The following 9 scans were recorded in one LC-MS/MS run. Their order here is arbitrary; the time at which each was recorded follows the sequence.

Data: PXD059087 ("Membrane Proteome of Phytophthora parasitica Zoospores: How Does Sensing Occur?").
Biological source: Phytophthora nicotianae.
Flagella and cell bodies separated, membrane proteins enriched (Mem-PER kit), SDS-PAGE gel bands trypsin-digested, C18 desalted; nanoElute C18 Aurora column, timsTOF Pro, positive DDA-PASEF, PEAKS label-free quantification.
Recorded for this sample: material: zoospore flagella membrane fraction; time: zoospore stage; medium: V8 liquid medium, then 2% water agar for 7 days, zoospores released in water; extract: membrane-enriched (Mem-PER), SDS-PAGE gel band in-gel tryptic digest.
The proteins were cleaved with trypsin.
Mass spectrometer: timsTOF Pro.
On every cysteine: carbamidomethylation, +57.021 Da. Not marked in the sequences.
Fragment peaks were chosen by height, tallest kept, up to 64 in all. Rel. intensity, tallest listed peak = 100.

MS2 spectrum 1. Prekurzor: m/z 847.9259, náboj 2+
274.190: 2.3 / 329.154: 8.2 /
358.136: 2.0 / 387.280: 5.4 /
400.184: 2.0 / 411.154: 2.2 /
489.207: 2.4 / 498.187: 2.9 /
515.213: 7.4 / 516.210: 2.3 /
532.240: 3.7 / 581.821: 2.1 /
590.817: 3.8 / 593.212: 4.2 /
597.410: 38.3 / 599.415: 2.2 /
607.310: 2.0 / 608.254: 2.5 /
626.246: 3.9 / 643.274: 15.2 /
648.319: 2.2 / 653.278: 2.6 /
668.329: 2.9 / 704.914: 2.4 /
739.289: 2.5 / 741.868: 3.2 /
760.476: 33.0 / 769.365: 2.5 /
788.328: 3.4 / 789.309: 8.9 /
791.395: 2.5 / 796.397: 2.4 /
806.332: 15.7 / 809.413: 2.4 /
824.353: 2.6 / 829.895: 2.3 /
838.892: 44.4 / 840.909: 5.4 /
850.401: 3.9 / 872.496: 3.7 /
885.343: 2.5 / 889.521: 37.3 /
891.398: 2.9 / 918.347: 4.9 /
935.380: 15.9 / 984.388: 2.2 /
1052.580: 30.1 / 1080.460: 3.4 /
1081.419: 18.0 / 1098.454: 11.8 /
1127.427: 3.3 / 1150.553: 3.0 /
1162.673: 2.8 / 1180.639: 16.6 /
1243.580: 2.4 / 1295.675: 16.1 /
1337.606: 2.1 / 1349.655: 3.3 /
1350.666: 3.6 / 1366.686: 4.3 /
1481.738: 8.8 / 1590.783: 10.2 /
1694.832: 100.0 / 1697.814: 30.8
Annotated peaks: [(274.190, "y2"), (387.280, "y3"), (597.410, "y5"), (760.476, "y6"), (889.521, "y7"), (1052.580, "y8"), (1180.639, "y9"), (590.817, "y9(2+)"), (1295.675, "y10"), (1366.686, "y11"), (1481.738, "y12"), (329.154, "b3"), (400.184, "b4"), (515.213, "b5"), (643.274, "b6"), (806.332, "b7"), (935.380, "b8"), (1098.454, "b9"), (872.496, "y7-NH3"), (581.821, "y9-H2O(2+)"), (1349.655, "y11-NH3"), (498.187, "b5-NH3"), (626.246, "b6-NH3"), (788.328, "b7-H2O"), (789.309, "b7-NH3"), (918.347, "b8-NH3"), (1081.419, "b9-NH3"), (1350.666, "y11-NH3 iso1")]
First choice: NVDADQYEYPLLVR
Chance of being right: 99%
RT: 32.0 min

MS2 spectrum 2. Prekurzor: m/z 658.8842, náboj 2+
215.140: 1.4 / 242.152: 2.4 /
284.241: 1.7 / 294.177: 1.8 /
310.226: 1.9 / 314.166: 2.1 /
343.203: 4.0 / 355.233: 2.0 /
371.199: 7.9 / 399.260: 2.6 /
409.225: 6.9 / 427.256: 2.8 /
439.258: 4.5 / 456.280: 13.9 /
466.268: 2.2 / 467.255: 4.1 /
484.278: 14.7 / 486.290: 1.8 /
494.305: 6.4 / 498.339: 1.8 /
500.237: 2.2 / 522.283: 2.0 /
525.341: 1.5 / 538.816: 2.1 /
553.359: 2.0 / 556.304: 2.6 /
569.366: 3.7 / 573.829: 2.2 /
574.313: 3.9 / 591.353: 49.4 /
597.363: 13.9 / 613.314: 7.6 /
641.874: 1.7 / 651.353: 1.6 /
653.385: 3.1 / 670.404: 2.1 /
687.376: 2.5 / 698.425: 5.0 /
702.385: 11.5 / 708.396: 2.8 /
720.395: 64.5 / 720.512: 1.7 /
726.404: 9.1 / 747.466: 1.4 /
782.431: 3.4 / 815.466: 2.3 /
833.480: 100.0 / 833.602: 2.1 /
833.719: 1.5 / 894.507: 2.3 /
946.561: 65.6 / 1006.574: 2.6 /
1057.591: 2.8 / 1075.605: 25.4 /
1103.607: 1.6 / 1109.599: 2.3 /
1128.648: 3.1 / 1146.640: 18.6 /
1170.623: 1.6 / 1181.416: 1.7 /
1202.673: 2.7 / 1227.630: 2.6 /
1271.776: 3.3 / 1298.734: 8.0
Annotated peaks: [(294.177, "y2"), (494.305, "y4"), (591.353, "y5"), (720.395, "y6"), (833.480, "y7"), (946.561, "y8"), (1075.605, "y9"), (1146.640, "y10"), (573.829, "y10(2+)"), (242.152, "b3"), (371.199, "b4"), (484.278, "b5"), (597.363, "b6"), (726.404, "b7"), (1170.623, "b11"), (702.385, "y6-H2O"), (815.466, "y7-H2O"), (1057.591, "y9-H2O"), (1128.648, "y10-H2O"), (466.268, "b5-H2O"), (708.396, "b7-H2O"), (456.280, "a5"), (569.366, "a6"), (427.256, "LAEL internal")]
First choice: GLAELLEPSIFK
Chance of being right: 99%
RT: 35.5 min

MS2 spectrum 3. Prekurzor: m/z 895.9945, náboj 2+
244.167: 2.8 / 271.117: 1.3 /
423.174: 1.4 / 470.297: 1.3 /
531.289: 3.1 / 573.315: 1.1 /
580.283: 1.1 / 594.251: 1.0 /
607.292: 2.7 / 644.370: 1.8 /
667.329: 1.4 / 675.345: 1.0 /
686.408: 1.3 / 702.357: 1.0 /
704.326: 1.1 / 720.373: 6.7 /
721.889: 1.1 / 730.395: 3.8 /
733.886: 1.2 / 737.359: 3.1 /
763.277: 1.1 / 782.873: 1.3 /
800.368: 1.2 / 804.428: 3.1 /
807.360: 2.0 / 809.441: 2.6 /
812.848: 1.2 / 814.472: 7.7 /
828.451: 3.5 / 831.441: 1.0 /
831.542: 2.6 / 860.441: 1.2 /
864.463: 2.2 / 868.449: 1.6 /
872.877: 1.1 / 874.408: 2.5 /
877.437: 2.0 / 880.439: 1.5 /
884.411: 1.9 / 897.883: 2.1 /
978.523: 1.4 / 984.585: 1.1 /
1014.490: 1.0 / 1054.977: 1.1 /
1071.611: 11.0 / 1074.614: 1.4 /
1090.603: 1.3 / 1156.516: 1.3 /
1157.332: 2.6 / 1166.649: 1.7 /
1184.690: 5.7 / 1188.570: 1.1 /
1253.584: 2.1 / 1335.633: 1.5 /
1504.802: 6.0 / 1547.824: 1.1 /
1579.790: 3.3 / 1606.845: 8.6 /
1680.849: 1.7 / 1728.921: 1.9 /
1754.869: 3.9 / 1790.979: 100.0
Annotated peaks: [(244.167, "y2"), (686.408, "y6"), (814.472, "y7"), (984.585, "y9"), (1071.611, "y10"), (1184.690, "y11"), (730.395, "y13(2+)"), (1606.845, "y14"), (607.292, "b5"), (720.373, "b6"), (1547.824, "b14"), (721.889, "y13-NH3(2+)"), (702.357, "b6-H2O"), (860.441, "b8-H2O"), (1790.979, "prec")]
First choice: LAFQM(ox)ISAVQTEIVPK
Chance of being right: 99%
RT: 33.1 min

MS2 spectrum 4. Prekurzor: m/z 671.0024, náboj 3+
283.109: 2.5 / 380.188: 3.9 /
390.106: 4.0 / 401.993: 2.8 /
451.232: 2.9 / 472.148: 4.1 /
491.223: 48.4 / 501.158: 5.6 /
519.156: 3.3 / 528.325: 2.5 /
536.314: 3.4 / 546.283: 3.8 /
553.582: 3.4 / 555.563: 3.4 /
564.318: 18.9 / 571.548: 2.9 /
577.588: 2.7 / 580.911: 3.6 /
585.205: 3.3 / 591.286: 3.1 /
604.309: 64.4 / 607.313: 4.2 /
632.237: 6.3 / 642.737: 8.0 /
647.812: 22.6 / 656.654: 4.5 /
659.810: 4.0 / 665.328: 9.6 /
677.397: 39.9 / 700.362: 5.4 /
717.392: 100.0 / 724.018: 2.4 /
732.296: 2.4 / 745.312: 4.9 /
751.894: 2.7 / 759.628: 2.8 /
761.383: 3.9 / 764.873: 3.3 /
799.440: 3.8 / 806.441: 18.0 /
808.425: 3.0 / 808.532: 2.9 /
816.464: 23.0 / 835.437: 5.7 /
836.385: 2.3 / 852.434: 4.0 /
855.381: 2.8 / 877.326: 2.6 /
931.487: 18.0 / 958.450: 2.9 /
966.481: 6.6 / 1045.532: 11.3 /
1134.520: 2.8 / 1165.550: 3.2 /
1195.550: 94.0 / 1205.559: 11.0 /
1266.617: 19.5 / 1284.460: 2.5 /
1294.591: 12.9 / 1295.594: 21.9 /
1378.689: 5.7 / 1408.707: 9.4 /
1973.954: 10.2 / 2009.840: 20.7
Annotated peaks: [(491.223, "y4"), (604.309, "y5"), (717.392, "y6"), (816.464, "y7"), (931.487, "y8"), (1045.532, "y9"), (1205.559, "y10"), (380.188, "b3"), (451.232, "b4"), (564.318, "b5"), (677.397, "b6"), (806.441, "b7"), (966.481, "b8"), (1195.550, "b10"), (647.812, "b11(2+)"), (700.362, "y6-NH3"), (799.440, "y7-NH3"), (751.894, "b13-H2O(2+)"), (852.434, "b15-H2O(2+)"), (665.328, "prec-NH3(3+)"), (519.156, "ECND internal")]
First choice: LHEALIECNDVLLSNDR
Chance of being right: 99%
RT: 28.1 min

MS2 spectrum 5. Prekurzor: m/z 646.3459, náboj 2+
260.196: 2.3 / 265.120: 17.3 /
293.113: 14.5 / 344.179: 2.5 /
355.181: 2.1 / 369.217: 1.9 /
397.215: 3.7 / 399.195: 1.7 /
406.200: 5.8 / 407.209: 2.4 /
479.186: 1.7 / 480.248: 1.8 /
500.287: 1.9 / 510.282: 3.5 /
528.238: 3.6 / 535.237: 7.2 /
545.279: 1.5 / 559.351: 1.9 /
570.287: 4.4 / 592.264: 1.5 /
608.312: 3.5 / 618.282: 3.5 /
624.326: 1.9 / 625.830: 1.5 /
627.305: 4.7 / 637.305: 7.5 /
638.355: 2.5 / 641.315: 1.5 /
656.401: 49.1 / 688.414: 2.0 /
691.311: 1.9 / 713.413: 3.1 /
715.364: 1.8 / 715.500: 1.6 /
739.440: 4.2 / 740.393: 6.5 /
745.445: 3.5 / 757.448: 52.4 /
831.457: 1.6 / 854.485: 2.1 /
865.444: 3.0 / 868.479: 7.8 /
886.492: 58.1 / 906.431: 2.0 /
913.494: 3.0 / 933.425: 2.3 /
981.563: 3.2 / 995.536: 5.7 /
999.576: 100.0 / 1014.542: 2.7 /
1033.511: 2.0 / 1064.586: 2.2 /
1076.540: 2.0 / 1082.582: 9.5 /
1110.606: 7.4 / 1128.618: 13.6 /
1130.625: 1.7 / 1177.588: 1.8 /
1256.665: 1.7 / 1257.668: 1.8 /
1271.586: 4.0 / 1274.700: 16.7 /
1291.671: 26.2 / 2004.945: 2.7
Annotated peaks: [(260.196, "y2"), (559.351, "y5"), (656.401, "y6"), (757.448, "y7"), (886.492, "y8"), (999.576, "y9"), (500.287, "y9(2+)"), (1128.618, "y10"), (293.113, "b2"), (406.200, "b3"), (535.237, "b4"), (933.425, "b8"), (739.440, "y7-H2O"), (868.479, "y8-H2O"), (981.563, "y9-H2O"), (1110.606, "y10-H2O"), (618.282, "b5-H2O"), (265.120, "a2")]
First choice: YELETPEAVLK
Chance of being right: 99%
RT: 28.9 min

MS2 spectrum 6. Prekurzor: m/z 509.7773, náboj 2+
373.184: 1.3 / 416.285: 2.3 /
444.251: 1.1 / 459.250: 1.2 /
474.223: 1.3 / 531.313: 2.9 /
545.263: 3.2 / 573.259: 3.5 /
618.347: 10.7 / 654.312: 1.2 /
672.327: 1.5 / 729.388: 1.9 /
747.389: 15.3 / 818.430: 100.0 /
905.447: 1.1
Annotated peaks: [(416.285, "y4"), (531.313, "y5"), (618.347, "y6"), (747.389, "y7"), (818.430, "y8"), (459.250, "y9(2+)")]
First choice: TVAESDGLVK
Chance of being right: 99%
RT: 11.8 min

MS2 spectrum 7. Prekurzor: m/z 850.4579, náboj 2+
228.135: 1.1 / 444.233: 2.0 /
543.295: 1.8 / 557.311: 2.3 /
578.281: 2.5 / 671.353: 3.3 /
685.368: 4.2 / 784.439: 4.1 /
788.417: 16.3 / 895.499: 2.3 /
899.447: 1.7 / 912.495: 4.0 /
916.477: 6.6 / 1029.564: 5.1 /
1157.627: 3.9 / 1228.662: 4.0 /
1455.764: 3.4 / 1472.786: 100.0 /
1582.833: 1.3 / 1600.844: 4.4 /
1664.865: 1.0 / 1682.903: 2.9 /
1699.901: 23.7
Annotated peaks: [(578.281, "y5"), (788.417, "y7"), (916.477, "y8"), (1029.564, "y9"), (1157.627, "y10"), (1228.662, "y11"), (1472.786, "y13"), (1600.844, "y14"), (228.135, "b2"), (543.295, "b5"), (671.353, "b6"), (784.439, "b7"), (912.495, "b8"), (899.447, "y8-NH3"), (1455.764, "y13-NH3"), (1582.833, "y14-H2O"), (1699.901, "prec"), (557.311, "PFAQL internal"), (685.368, "PFAQLQ internal")]
First choice: VQPFAQLQPITDSQK
Chance of being right: 99%
RT: 29.4 min

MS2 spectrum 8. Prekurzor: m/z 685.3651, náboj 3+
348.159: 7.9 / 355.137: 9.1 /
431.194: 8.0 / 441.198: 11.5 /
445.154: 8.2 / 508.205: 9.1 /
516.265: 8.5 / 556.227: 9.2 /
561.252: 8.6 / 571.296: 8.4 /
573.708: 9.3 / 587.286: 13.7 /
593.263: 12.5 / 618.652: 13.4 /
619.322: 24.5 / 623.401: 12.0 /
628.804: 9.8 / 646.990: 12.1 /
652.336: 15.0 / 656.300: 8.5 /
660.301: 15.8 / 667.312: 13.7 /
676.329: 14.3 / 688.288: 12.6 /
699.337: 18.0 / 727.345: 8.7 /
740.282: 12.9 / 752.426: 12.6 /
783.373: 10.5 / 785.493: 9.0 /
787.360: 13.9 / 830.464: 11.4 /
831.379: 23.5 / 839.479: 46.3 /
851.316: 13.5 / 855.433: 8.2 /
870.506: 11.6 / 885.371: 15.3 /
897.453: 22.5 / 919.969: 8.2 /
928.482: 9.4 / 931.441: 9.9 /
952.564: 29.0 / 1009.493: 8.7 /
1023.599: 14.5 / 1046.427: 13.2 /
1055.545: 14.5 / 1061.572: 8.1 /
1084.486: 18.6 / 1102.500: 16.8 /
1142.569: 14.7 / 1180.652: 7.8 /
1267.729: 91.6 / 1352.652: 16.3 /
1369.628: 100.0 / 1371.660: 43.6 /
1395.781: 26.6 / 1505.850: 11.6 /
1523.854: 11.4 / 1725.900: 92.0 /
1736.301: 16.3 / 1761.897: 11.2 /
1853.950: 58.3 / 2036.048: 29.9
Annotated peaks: [(623.401, "y5"), (839.479, "y7"), (952.564, "y8"), (1023.599, "y9"), (1267.729, "y11"), (1395.781, "y12"), (1523.854, "y13"), (1725.900, "y15"), (1853.950, "y16"), (652.336, "y17(3+)"), (787.360, "b7"), (1505.850, "y13-H2O")]
First choice: VTQSDQQPFALSEIVHVR
Chance of being right: 99%
RT: 31.8 min

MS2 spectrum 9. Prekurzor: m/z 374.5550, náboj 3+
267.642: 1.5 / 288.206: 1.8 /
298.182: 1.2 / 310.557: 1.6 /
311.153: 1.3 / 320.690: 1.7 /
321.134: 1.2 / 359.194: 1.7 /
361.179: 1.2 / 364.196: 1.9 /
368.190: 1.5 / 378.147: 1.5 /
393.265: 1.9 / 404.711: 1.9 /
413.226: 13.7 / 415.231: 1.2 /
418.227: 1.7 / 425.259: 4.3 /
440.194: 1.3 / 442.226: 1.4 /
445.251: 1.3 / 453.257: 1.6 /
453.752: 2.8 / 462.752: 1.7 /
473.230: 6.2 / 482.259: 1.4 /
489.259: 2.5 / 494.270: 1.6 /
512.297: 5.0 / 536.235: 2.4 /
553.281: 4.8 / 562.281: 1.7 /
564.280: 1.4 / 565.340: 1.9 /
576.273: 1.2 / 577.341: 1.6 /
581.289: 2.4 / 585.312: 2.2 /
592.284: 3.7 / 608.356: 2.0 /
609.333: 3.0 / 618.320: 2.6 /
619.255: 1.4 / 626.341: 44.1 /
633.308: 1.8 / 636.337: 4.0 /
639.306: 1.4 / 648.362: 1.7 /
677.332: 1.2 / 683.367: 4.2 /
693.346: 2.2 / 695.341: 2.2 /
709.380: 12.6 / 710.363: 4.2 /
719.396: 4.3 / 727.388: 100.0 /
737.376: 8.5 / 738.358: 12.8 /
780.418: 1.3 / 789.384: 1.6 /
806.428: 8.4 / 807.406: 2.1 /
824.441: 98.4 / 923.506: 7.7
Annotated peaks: [(288.206, "y2"), (425.259, "y3"), (512.297, "y4"), (626.341, "y5"), (727.388, "y6"), (364.196, "y6(2+)"), (824.441, "y7"), (923.506, "y8"), (709.380, "y6-H2O"), (710.363, "y6-NH3"), (806.428, "y7-H2O"), (807.406, "y7-NH3"), (453.257, "y8-H2O(2+)"), (453.752, "y8-NH3(2+)"), (440.194, "TNSH internal")]
First choice: VVVPTNSHIR
Chance of being right: 99%
RT: 9.5 min